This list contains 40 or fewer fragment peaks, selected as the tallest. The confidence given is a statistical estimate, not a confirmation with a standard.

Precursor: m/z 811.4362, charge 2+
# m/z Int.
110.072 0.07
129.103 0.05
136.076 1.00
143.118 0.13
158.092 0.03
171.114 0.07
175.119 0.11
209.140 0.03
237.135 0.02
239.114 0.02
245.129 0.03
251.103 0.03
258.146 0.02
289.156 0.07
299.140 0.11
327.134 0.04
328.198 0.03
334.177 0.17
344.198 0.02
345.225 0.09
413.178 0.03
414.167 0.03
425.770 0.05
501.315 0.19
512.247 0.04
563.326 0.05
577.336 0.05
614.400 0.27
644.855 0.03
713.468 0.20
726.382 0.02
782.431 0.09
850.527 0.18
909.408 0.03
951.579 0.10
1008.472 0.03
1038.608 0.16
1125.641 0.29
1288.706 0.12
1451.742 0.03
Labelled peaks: {"175.12": "y(1)", "345.23": "y(3)", "501.32": "y(5)", "614.40": "y(6)", "713.47": "y(7)", "850.53": "y(8)", "425.77": "y(8)^2", "951.58": "y(9)", "1038.61": "y(10)", "1125.64": "y(11)", "563.33": "y(11)^2", "1288.71": "y(12)", "644.86": "y(12)^2", "726.38": "y(13)^2", "171.11": "b(2)", "334.18": "b(3)", "909.41": "b(8)", "1008.47": "b(9)", "158.09": "y(1)-NH3", "328.20": "y(3)-NH3", "143.12": "a(2)", "209.14": "HV-CO internal", "237.14": "HV internal", "239.11": "TH internal", "251.10": "YS internal", "299.14": "YY-CO internal", "327.13": "YY internal", "413.18": "SSTH internal", "414.17": "YYS internal", "110.07": "imm(H)", "136.08": "imm(Y)"}
Match: GLYYSSTHVIGVGIR
Posterior probability: 0.99
Other contenders: -
Molecular formula: C74H116N20O21 | Monoisotopic mass: 1620.8624 Da | Precursor mass error: -2.8 ppm | Intensity explained: 90% | Taxon: Neurospora crassa | Observed mass: 1620.858 Da

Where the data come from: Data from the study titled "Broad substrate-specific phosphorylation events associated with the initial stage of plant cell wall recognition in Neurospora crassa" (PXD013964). Sampled organism(s): Neurospora crassa. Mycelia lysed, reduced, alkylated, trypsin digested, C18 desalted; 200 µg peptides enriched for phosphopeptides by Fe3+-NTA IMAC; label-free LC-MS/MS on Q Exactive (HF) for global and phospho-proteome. Experimental condition: strain: FGSC 2489; genotype: wild type; medium: Vogel's salts, pre-grown on 2% sucrose; treatment: D-xylose; dose: 2 mM; time: 2 minute. Cleavage enzyme: trypsin.